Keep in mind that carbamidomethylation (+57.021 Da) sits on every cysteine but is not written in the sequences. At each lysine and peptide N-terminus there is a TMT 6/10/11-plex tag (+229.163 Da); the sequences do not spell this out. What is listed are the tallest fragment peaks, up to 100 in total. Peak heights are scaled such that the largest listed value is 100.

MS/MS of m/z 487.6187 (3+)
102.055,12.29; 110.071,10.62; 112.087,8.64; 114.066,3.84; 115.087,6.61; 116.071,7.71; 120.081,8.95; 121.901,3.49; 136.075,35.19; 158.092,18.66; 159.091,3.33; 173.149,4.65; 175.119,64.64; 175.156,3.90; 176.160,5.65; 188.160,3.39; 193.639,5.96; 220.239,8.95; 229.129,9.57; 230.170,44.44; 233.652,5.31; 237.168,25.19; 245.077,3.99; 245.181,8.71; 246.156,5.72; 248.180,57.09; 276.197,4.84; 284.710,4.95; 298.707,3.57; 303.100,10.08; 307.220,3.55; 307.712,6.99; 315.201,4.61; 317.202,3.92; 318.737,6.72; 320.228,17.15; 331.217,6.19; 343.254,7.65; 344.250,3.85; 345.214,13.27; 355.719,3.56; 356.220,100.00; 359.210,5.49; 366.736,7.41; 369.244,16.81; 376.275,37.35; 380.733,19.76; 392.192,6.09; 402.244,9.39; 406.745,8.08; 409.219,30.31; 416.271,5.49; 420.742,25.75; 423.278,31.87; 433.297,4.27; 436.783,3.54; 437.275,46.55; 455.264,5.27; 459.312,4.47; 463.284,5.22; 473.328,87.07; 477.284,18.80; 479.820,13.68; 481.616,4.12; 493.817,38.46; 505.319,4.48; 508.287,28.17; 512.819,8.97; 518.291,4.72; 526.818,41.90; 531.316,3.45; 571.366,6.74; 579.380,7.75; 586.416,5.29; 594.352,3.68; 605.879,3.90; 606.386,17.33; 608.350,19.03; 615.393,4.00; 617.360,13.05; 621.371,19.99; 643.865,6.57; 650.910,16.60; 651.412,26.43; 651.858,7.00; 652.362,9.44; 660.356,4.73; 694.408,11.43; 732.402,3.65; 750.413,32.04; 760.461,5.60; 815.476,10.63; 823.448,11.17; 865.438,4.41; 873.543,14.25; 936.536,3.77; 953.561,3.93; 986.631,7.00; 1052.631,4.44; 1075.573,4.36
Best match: RPLDELVYAR (secure)
Molecular formula: C63[13C]4H110N17[15N]O18; Mass error: -0.5 ppm; Protein: Nitroreductase (DQK91_11950, A0A6P1ZFG6); Residues: 186-195; Species: Oceanidesulfovibrio marinus; Residues the ladder does not order: P2-L3
Fragment ions: 102.055 -> E immonium; 112.087 -> R-NH3 immonium; 136.075 -> Y immonium; 158.092 -> y1-NH3; 175.119 -> y1; 193.639 -> b1 2+; 229.129 -> y2-NH3; 230.170 -> tag ion; 233.652 -> b2-NH3 2+; 246.156 -> y2; 298.707 -> b3 2+; 356.220 -> b4 2+; 392.192 -> y3-NH3; 409.219 -> y3; 420.742 -> b5 2+; 477.284 -> b6 2+; 481.616 -> precursor-H2O 3+; 508.287 -> y4; 526.818 -> b7 2+; 579.380 -> b3-NH3; 608.350 -> b8 2+; 621.371 -> y5; 643.865 -> b9 2+; 694.408 -> b4-NH3; 732.402 -> y6-H2O; 750.413 -> y6; 823.448 -> b5-NH3; 865.438 -> y7; 936.536 -> b6-NH3; 953.561 -> b6; 1052.631 -> b7; 1075.573 -> y9

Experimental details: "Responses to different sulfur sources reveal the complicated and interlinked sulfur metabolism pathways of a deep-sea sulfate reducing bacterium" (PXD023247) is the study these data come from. Material from Oceanidesulfovibrio marinus was analysed. Experimental condition: run type: fraction series; strain: CS1; material: cells. Protein digestion was performed with trypsin. Mass spectrometer Q Exactive Plus, fragmentation HCD.